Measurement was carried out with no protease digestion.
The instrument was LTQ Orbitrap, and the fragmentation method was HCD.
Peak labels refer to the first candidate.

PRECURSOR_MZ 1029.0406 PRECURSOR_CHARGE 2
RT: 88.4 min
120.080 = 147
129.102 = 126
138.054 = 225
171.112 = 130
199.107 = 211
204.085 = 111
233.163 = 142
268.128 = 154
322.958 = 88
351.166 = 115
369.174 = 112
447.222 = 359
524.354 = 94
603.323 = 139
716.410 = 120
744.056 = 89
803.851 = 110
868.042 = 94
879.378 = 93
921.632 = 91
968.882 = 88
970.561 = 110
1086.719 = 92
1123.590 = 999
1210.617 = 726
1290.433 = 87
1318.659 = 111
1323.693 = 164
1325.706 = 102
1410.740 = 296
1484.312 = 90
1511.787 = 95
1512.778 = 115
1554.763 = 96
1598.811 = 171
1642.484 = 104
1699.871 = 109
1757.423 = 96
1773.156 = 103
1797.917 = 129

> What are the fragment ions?
y4: 447.222
y5 +R: 603.323
y6 +L: 716.410
y9 +PFY: 1123.590
y10 +S: 1210.617
y11 +L: 1323.693
y12 +S: 1410.740
y13 +T: 1511.787
y14 +S: 1598.811
y15 +T: 1699.871
a2: 233.163
int(PT-CO): 171.112
int(PT): 199.107
Imm-F: 120.080
y13+i: 1512.778

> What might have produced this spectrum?
1) LFPTSTSLSPFYLRPPSF (firm, 99%)

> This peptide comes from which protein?
Alpha-crystallin B chain (CRYAB, P02511), residues 37 to 54.

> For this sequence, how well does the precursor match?
theoretical_mz=1029.0408; error=-0.2 ppm.